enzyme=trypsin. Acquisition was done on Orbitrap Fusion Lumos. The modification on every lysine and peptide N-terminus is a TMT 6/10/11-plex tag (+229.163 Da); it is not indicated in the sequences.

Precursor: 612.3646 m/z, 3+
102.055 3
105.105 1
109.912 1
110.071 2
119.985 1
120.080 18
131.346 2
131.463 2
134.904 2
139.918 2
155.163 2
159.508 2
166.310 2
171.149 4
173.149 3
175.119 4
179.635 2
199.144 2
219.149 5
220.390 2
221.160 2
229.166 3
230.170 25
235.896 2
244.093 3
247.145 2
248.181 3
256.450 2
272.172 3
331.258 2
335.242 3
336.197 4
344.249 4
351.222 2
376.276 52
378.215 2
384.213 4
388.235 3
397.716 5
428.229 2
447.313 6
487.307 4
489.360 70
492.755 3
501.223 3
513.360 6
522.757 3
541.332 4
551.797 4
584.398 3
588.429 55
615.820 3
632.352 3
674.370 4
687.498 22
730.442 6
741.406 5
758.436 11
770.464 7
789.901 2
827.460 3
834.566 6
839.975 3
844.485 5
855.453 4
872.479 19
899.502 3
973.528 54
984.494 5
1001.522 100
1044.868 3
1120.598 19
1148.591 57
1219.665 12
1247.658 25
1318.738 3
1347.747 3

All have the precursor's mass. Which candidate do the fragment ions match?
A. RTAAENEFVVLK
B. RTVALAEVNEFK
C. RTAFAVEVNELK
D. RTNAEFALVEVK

Answer: A

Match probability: 99%
Ion assignments:
mz,ion
376.276,y1
489.360,y2
588.429,y3
687.498,y4
344.249,y4++
834.566,y5
758.436,b5
872.479,b6
1001.522,b7
1148.591,b8
1247.658,b9
541.332,b3-NH3
741.406,b5-NH3
855.453,b6-NH3
428.229,b6-NH3++
984.494,b7-NH3
492.755,b7-NH3++
615.820,b9-NH3++
730.442,a5
844.485,a6
973.528,a7
1120.598,a8
1219.665,a9
171.149,internal-VV-CO
199.144,internal-VV
219.149,internal-FV-CO
244.093,internal-EN
247.145,internal-FV
102.055,E immonium
120.080,F immonium
230.170,tag ion